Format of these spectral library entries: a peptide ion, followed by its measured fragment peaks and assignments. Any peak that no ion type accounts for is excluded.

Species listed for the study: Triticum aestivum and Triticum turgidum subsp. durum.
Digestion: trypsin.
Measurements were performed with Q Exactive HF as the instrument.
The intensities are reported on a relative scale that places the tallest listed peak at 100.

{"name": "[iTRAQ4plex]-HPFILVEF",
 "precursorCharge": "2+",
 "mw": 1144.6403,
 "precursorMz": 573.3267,
 "MZ": [102.0550,120.0809,145.1091,166.0856,201.1231,229.1184,245.1281,254.1714,277.1173,282.1676,320.1894,358.2104,498.2899,526.2870,611.3751,639.3699,752.4523],
 "i": [16,44,24,43,9,15,10,7,47,52,10,21,7,59,15,100,64],
 "label": ["E immonium","F immonium","cleaved tag","y1","int(VE-CO)","int(VE)","int(PF)","a1","y2-H2O","b1","b4++","int(PFI)","a3","b3","a4","b4","b5"]}
Certainty: highly likely

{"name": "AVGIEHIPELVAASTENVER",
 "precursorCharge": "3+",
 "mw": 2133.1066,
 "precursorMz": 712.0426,
 "MZ": [110.0704,143.1169,171.1116,175.1184,227.0997,530.2927,607.3212,720.3985,747.3640,834.3917,905.4229,946.5018,976.4641,1059.5796],
 "i": [24,22,14,49,13,16,28,100,47,83,89,85,100,58],
 "label": ["H immonium","a2","b2","y1","int(PE)","b10++","b6","b7","y6","y7","y8","b9","y9","b10"]}
Certainty: almost certain